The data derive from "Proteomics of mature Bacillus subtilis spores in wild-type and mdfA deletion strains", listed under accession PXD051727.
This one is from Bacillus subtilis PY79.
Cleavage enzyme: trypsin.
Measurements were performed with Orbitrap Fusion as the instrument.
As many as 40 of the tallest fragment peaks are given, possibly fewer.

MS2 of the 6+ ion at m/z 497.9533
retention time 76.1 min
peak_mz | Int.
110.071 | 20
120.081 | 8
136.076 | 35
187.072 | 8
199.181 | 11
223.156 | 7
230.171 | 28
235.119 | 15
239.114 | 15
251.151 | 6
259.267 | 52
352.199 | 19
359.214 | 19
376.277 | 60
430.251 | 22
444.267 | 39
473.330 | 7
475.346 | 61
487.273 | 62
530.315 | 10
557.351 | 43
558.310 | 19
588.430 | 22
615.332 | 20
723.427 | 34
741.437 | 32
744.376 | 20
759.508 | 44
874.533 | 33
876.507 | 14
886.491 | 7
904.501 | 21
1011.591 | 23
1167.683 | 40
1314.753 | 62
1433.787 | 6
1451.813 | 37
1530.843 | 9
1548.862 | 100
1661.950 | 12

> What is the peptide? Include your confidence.
[TMT6plex]-EAGAGELLLTHLPHFGVHDNLRK[TMT6plex]
Confidence: 90%

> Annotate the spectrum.
110.071 imm. H, 120.081 imm. F, 187.072 GE internal, 223.156 HL-CO internal, 230.171 cleaved tag, 235.119 PH internal, 239.114 TH internal, 251.151 HL internal, 352.199 LTH internal, 359.214 b1, 376.277 y1, 430.251 b2, 487.273 b3, 530.315 a4, 558.310 b4, 615.332 b5, 744.376 b6, 759.508 y4, 874.533 y5, 1011.591 y6, 1167.683 y8, 1314.753 y9, 1451.813 y10, 1530.843 y11-H2O, 1548.862 y11, 1661.950 y12

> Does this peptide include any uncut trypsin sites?
The count is 1, after R22.